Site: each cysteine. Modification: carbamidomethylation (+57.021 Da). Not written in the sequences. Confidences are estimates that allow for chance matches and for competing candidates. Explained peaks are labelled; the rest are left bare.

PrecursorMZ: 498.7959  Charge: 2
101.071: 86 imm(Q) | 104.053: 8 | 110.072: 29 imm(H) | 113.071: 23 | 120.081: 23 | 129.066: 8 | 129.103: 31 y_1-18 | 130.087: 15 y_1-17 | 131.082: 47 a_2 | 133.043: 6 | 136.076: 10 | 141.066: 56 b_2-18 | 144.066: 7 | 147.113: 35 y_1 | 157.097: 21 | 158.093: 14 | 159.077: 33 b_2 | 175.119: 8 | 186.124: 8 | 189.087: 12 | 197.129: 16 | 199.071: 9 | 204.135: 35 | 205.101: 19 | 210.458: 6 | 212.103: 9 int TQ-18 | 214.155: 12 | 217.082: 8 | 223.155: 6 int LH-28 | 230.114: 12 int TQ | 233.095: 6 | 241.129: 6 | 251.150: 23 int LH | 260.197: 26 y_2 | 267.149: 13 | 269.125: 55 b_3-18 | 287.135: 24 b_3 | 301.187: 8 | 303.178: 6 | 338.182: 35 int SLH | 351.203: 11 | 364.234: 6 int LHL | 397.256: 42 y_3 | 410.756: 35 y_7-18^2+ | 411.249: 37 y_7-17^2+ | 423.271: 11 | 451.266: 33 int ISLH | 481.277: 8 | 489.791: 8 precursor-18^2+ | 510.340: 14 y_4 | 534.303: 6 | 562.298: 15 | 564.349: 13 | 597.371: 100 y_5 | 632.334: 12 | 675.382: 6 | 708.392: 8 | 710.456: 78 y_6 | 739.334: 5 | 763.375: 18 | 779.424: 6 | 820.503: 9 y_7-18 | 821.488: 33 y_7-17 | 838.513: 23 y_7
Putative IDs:
* GTQISLHLK	firm
Modifications: none
Formula: C44H77N13O13
Monoisotopic mass: 995.5764 Da
Bonds covered: 7 of 8
Observed mass: 995.577 Da
Order not fixed by the main ion series: G1-T2

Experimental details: The peptides come from proteins digested with trypsin. Measured on Q Exactive HF.